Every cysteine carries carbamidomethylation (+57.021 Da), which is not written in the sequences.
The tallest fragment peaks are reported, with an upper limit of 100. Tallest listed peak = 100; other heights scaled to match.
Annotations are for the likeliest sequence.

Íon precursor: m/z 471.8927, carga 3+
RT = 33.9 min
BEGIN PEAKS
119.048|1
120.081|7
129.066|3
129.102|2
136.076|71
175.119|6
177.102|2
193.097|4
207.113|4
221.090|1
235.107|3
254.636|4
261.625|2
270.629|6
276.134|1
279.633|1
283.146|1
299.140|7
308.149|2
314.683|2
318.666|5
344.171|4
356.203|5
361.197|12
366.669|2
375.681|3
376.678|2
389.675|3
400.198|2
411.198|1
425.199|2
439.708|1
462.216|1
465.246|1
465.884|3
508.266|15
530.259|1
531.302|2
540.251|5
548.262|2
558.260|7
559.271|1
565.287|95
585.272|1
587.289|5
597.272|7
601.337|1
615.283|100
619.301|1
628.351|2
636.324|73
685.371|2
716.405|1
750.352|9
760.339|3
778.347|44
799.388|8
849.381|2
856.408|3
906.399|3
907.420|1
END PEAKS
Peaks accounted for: 175.119 (y1) | 361.197 (y2) | 508.266 (y3) | 254.636 (y3++) | 565.287 (y4) | 283.146 (y4++) | 636.324 (y5) | 318.666 (y5++) | 799.388 (y6) | 400.198 (y6++) | 856.408 (y7) | 356.203 (b4) | 558.260 (b6) | 279.633 (b6++) | 615.283 (b7) | 308.149 (b7++) | 778.347 (b8) | 389.675 (b8++) | 849.381 (b9) | 425.199 (b9++) | 906.399 (b10) | 344.171 (y2-NH3) | 548.262 (y4-NH3) | 619.301 (y5-NH3) | 540.251 (b6-H2O) | 270.629 (b6-H2O++) | 597.272 (b7-H2O) | 299.140 (b7-H2O++) | 760.339 (b8-H2O) | 587.289 (a7) | 750.352 (a8) | 129.066 (int(AG)) | 193.097 (int(GY-CO)) | 207.113 (int(YA-CO)) | 221.090 (int(GY)) | 235.107 (int(YA)) | 276.134 (int(AGF)) | 462.216 (int(AGFW)) | 120.081 (imm F) | 136.076 (imm Y)
Candidates:
* RAGADSGYAGFWR: 99%
Modified residues: none; Mass error: -1.6 ppm; Matched intensity: 94%; Cleavages seen: 8 of 12; Residues the ladder does not order: R1-A4, D5-S6

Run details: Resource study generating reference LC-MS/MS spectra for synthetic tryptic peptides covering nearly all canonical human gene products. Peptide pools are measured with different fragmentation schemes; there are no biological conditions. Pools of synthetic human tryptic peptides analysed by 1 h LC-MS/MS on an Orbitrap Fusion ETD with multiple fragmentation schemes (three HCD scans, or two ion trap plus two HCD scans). The sample: run type: standard. The spectra were recorded with HCD fragmentation. These are synthetic peptides, not a digest.